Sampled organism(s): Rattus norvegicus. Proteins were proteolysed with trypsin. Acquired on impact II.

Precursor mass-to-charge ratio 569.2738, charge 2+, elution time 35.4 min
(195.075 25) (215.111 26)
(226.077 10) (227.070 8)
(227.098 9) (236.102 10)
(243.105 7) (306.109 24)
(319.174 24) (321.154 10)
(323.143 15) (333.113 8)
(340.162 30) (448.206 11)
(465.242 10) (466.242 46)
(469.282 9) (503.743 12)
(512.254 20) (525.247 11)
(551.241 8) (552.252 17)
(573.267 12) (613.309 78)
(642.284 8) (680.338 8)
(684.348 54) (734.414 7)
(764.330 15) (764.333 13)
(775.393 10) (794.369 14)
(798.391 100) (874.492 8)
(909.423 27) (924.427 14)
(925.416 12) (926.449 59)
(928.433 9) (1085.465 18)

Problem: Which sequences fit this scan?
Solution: NPQNAFFSGR
Match confidence: 99%

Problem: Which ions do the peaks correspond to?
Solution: 798.39 (y7); 613.31 (y5); 926.45 (y8); 684.35 (y6); 466.24 (y4); 340.16 (b3); 909.42 (y8-NH3); 215.11 (y2-NH3); 195.08 (b2-NH3); 319.17 (y3); 512.25 (y9++); 503.74 (y9-NH3++); 525.25 (b5)

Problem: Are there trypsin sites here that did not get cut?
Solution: No missed sites.

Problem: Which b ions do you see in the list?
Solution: b3 and b5.

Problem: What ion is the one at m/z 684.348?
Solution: Assignment for m/z 684.348: y6, i.e. the last 6 residues (AFFSGR), charge 1+.